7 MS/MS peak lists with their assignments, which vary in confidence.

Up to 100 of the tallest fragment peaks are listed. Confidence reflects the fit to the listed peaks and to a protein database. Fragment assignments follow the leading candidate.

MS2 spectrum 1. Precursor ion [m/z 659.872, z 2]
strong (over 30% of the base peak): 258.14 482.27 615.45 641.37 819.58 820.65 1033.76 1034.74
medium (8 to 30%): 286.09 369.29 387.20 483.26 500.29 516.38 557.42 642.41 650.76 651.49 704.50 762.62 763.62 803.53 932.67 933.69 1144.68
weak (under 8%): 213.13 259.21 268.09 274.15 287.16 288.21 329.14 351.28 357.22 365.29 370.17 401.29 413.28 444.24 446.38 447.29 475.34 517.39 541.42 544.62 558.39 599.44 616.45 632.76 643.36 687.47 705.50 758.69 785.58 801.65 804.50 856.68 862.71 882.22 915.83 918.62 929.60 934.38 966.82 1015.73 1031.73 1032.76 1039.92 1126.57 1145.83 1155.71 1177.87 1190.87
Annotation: y2 (288.21); y3 (401.29); y4 (516.38); y5 (615.45); y6 (762.62); y7 (819.58); y8 (932.67); y9 (1033.76); b2 (286.09); b3 (387.20); b4 (500.29); b5 (557.42); b6 (704.50); b7 (803.53); b8 (918.62); b9 (1031.73); b10 (1144.68); y7-H2O (801.65); y9-H2O (1015.73); b3-H2O (369.29); b4-H2O (482.27); b6-NH3 (687.47); b7-H2O (785.58); a2 (258.14); precursor-H2O^2+ (650.76); b3-H2O isotope (370.17); b4-H2O isotope (483.26); b5 isotope (558.39); y5 isotope (616.45); b6 isotope (705.50); y6 isotope (763.62); b7 isotope (804.50); y7 isotope (820.65); y8 isotope (933.69); b9 isotope (1032.76); y9 isotope (1034.74); b10 isotope (1145.83)
Peptide matches:
#1 (+57.02)-DITLGFVDLLR (0.45)
#2 D(+57.02)ITLGFVDLLR (0.25)
The doubt is over which residue is modified.

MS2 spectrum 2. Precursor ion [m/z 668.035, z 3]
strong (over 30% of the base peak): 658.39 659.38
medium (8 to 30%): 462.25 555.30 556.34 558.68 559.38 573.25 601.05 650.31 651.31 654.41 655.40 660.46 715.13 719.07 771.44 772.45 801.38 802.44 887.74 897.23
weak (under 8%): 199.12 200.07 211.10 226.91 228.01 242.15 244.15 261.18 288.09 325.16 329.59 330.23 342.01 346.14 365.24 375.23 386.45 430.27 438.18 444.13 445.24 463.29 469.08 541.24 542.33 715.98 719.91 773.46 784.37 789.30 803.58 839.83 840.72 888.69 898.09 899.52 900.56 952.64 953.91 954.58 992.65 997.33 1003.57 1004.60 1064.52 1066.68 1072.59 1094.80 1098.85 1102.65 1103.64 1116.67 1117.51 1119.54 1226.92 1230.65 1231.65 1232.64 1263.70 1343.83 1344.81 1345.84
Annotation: y2 (288.09); y3 (375.23); y4 (462.25); y6 (658.39); y7 (771.44); y8 (899.52); y11^2+ (601.05); y13^2+ (715.13); y16^2+ (887.74); b2 (228.01); b3 (325.16); b5 (573.25); b7 (801.38); b10 (1102.65); b11 (1230.65); y4-NH3 (445.24); b2-NH3 (211.10); b5-H2O (555.30); b6-H2O (654.41); b6-NH3 (655.40); b7-NH3 (784.37); y4 isotope (463.29); y6 isotope (659.38); y7 isotope (772.45); b7 isotope (802.44); b11 isotope (1231.65)
Peptide matches:
#1 LNPTFVEGPFQLPVSSIR as its M+1 isotope (0.99)

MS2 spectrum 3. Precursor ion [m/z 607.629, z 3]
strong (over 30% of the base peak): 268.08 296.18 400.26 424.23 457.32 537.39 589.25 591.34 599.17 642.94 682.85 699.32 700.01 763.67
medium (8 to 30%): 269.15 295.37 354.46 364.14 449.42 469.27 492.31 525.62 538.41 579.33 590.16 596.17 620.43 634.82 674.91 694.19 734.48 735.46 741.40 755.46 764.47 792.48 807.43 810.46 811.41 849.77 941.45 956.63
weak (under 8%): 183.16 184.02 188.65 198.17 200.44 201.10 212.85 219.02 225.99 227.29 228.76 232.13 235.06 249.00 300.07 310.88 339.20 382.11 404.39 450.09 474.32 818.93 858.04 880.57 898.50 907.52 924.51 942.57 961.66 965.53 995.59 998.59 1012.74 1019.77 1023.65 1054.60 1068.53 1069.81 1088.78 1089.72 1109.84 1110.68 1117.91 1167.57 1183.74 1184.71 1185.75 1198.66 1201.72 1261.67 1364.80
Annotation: y2 (232.13); y4 (400.26); y5 (457.32); y6 (620.43); y6^2+ (310.88); y7 (734.48); y8^2+ (449.42); y10^2+ (599.17); y11^2+ (642.94); y12^2+ (699.32); y13^2+ (763.67); b2 (183.16); b3 (296.18); b4 (424.23); b5 (537.39); b7 (810.46); b8 (924.51); b10 (1201.72); b11 (1364.80); b11^2+ (682.85); b7-H2O (792.48); b8-NH3 (907.52); a3 (268.08); b5 isotope (538.41)
Peptide matches:
#1 (+27.99)-GPLQLSWNYNYGPAGR (0.45)
#2 (+27.99)-GPIQLSWNYNYGPAGR (0.45)
Mass alone cannot separate the I and L versions.

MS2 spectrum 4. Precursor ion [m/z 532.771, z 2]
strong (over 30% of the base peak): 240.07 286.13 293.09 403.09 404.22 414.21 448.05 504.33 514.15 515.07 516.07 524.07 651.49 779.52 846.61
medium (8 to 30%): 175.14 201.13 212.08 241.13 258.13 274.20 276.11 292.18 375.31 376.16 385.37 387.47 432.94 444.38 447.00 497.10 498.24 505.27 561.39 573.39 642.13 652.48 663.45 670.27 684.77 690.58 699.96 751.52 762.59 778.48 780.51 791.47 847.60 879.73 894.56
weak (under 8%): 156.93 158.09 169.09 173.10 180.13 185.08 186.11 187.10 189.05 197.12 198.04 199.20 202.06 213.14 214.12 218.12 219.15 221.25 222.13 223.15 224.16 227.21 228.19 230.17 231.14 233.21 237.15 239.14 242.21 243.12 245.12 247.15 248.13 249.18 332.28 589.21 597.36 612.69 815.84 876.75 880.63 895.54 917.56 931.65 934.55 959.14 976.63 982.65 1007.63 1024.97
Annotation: y1 (175.14); y2 (274.20); y3 (375.31); y4 (504.33); y5 (651.49); y6 (779.52); y7 (894.56); y7^2+ (448.05); b2 (286.13); b3 (414.21); b4 (561.39); b6 (791.47); a2 (258.13); precursor-H2O^2+ (524.07); y4 isotope (505.27); y5 isotope (652.48); y6 isotope (780.51); y7 isotope (895.54)
Peptide matches:
#1 (+57.02)-LDQFETVR (0.85)

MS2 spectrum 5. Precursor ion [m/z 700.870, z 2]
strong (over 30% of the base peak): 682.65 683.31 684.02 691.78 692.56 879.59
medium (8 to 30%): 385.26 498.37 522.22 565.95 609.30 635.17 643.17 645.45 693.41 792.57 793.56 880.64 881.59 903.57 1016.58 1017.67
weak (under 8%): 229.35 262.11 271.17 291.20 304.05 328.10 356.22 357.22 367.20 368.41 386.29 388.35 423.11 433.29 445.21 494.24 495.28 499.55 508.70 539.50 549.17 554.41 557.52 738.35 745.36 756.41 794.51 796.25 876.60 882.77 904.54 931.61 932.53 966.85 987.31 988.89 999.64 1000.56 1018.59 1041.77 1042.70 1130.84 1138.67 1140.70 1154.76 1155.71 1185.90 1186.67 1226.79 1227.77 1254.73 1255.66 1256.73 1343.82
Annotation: y4 (498.37); y5 (645.45); y6 (792.57); y7 (879.59); y8 (1016.58); y9^2+ (565.95); b2 (271.17); b4 (522.22); b5 (609.30); b6 (756.41); b7 (903.57); b10 (1226.79); b3-H2O (367.20); b6-H2O (738.35); a4 (494.24); b3 or y3 (385.26); precursor-H2O^2+ (691.78); y6 isotope (793.56); y7 isotope (880.64); b7 isotope (904.54); y8 isotope (1017.67); b10 isotope (1227.77)
Peptide matches:
#1 (+27.99)-IENHSFFLPIR (0.85)

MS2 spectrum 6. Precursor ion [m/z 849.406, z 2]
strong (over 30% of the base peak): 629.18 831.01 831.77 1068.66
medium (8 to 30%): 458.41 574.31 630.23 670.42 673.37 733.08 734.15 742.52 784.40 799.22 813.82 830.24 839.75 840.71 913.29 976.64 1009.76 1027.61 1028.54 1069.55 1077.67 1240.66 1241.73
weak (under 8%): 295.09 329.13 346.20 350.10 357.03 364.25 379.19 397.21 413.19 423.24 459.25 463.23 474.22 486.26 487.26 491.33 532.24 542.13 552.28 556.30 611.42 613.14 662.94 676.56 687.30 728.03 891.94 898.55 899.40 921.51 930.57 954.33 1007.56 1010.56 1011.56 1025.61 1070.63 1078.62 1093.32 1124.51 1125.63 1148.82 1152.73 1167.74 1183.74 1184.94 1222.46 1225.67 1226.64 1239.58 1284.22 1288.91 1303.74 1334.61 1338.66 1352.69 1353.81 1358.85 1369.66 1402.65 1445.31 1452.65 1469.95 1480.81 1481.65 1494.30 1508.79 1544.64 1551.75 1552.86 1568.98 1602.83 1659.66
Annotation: y3 (346.20); y5 (574.31); y6 (673.37); y8 (930.57); y9 (1077.67); y10 (1240.66); y13^2+ (742.52); b5 (458.41); b10 (1124.51); b11 (1239.58); b12 (1352.69); b13 (1480.81); b14 (1551.75); y3-NH3 (329.13); y5-H2O (556.30); y7-NH3 (784.40); b11-NH3 (1222.46); b12-H2O (1334.61); a13 (1452.65); y9 isotope (1078.62); y10 isotope (1241.73); b12 isotope (1353.81); b13 isotope (1481.65); b14 isotope (1552.86)
Peptide matches:
#1 DVDGAYM(+15.99)T(+27.99)KVDLQAK (0.60)
#2 DVDGAYM(+15.99)TK(+27.99)VDLQAK (0.30)
The doubt is over which residue is modified.

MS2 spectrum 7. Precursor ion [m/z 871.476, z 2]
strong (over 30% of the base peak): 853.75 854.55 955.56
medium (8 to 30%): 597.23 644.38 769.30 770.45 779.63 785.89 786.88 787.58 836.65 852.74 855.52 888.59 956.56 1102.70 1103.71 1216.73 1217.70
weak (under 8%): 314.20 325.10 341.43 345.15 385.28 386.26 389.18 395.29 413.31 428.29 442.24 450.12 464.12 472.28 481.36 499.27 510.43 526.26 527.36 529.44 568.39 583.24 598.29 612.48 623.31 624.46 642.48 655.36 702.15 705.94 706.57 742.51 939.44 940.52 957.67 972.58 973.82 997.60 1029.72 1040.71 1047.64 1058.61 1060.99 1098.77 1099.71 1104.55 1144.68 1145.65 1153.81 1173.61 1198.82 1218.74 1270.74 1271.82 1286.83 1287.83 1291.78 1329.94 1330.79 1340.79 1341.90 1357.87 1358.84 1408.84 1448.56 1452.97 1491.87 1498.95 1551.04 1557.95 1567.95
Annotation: y4 (472.28); y5 (529.44); y6 (644.38); y8 (854.55); y9 (955.56); y10 (1102.70); y11 (1216.73); y14^2+ (779.63); b3 (314.20); b4 (413.31); b5 (526.26); b7 (787.58); b8 (888.59); b10 (1098.77); b12 (1270.74); b13 (1357.87); b15 (1567.95); b4-H2O (395.29); b7-NH3 (770.45); b13-NH3 (1340.79); a6 (612.48); y8 isotope (855.52); y9 isotope (956.56); y10 isotope (1103.71); y11 isotope (1217.70); b13-NH3 isotope (1341.90)
Peptide matches:
#1 ALEVLNFTPLN(+0.98)GSPIR (0.98)

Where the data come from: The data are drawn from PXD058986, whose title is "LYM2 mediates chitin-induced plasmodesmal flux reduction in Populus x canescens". The sample was sourced from Populus tremula x Populus alba. Enzyme used for proteolysis: trypsin. Instrument of acquisition: LTQ Orbitrap Velos. Expect fragment mass errors of up to 0.5 m/z.